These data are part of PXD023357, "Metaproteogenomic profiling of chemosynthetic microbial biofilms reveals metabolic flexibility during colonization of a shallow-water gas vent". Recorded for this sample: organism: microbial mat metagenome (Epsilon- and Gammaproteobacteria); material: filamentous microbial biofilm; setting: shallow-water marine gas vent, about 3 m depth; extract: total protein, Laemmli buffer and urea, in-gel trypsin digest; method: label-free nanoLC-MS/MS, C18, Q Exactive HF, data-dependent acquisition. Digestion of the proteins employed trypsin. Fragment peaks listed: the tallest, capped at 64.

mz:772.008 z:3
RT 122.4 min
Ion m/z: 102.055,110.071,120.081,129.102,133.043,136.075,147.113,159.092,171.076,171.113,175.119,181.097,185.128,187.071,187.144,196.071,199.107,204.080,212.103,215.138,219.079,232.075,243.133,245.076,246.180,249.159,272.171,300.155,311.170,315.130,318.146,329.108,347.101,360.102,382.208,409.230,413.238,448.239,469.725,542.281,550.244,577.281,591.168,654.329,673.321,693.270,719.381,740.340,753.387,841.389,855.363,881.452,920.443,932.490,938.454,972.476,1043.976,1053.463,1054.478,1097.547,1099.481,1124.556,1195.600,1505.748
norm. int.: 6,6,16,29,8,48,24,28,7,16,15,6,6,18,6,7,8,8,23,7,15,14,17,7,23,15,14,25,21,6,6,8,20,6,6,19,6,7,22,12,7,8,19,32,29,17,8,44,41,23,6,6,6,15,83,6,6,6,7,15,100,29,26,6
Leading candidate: LGELEMIC(cam)ADEDPTYESDVK (99%)
PTMs: carbamidomethylation on C8; Molecular formula: C97H152N22O39S2; Monoisotopic mass: 2313.0028 Da; Intensity explained: 34%; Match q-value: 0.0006; Precursor neutral mass: 2313.002 Da
Peaks accounted for:
m/z 136.075: immonium Y
m/z 740.340: y6
m/z 129.102: y1-H2O
m/z 673.321: b6
m/z 300.155: b3
m/z 147.113: y1
m/z 841.389: y7
m/z 246.180: y2
m/z 469.725: y8²⁺
m/z 347.101: int(C(cam)AD)
m/z 693.270: int(PTYESD)
m/z 171.113: b2
m/z 542.281: b5
m/z 133.043: immonium C(cam)
m/z 577.281: y5
m/z 448.239: y4
m/z 1053.463: y9
m/z 102.055: immonium E
m/z 413.238: b4
m/z 360.102: int(DED)